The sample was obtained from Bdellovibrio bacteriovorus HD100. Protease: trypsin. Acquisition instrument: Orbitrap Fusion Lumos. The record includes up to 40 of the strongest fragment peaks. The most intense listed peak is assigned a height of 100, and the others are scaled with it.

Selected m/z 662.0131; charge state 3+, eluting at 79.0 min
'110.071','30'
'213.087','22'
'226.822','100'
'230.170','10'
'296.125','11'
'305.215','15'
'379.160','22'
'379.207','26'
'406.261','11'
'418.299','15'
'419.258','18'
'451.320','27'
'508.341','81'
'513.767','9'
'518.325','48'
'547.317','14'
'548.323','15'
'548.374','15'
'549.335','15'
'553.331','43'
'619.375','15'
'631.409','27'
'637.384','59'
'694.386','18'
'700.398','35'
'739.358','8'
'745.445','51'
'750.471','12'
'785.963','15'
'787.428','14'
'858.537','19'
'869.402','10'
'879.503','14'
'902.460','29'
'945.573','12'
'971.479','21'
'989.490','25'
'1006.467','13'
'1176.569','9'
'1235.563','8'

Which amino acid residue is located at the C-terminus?
Lysine, symbol K.

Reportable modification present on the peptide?
Yes. To report: a TMTpro tag on the N-terminus and a TMTpro tag on K12.

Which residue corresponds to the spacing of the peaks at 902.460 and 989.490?
The gap is 87.030, which matches serine (S), residue mass 87.032.

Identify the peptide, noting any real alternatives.
[+304.2071]-TFFSDSMNLEGK[+304.2071]
Assignment confidence: 99%

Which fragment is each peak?
y(1) +K[+304.2071] 451.320 | y(2) +G 508.341 | y(3) +E 637.384 | y(4) +L 750.471 | b(1) +[+304.2071]-T 406.261 | b(2) +F 553.331 | b(3) +F 700.398 | b(4) +S 787.428 | b(5) +D 902.460 | b(6) +S 989.490 | y(3)-H2O 619.375 | b(6)-H2O 971.479 | cleaved tag 305.215

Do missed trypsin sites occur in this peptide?
The peptide contains none.